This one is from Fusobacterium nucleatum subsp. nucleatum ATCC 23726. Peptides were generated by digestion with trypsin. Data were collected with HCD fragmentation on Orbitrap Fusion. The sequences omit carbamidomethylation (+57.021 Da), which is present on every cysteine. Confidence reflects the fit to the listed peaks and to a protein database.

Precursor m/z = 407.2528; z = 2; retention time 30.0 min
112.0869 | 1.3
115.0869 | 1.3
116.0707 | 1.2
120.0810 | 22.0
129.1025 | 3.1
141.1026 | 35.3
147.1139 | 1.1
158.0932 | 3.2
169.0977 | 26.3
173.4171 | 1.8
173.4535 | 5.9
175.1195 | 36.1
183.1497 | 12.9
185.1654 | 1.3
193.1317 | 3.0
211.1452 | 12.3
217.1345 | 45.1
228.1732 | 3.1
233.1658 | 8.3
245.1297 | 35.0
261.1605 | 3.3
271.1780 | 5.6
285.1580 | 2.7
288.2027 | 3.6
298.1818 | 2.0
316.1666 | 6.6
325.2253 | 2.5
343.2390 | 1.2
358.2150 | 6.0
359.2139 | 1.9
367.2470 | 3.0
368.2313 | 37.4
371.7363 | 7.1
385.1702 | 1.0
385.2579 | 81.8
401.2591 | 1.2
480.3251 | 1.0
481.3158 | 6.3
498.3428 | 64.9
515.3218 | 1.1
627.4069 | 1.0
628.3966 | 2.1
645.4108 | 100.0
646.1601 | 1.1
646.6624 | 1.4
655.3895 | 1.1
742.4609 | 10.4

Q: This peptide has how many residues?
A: Length: 7 residues.

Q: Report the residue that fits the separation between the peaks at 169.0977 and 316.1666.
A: Gap 147.0689: phenylalanine (F), residue mass 147.0684.

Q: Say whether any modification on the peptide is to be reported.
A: Nope.

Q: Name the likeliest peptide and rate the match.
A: APFLPIR
Reliability: 99%

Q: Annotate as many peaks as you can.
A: 645.4108 = y5+, 385.2579 = y3+, 498.3428 = y4+, 217.1345 = int. PF-CO, 368.2313 = y3-NH3+, 175.1195 = y1+, 141.1026 = a2+, 245.1297 = int. PF, 169.0977 = b2+, 120.0810 = Imm-F, 183.1497 = int. LP-CO, 211.1452 = int. LP, 742.4609 = y6+, 233.1658 = int. FL-CO, 371.7363 = y6++, 316.1666 = b3+, 481.3158 = y4-NH3+, 358.2150 = int. PFL, 271.1780 = y2-NH3+, 288.2027 = y2+, 261.1605 = int. FL, 158.0932 = y1-NH3+, 367.2470 = y3-H2O+, 112.0869 = Imm-R-NH3

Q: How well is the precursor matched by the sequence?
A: The calculated value is m/z 407.2527, and the resulting error is +0.2 ppm.

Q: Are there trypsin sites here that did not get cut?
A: Zero.

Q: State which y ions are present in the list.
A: y1, y2, y3, y4, y5 and y6.

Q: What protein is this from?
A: Lon protease (lon, Q8RHK0), residues 4 to 10.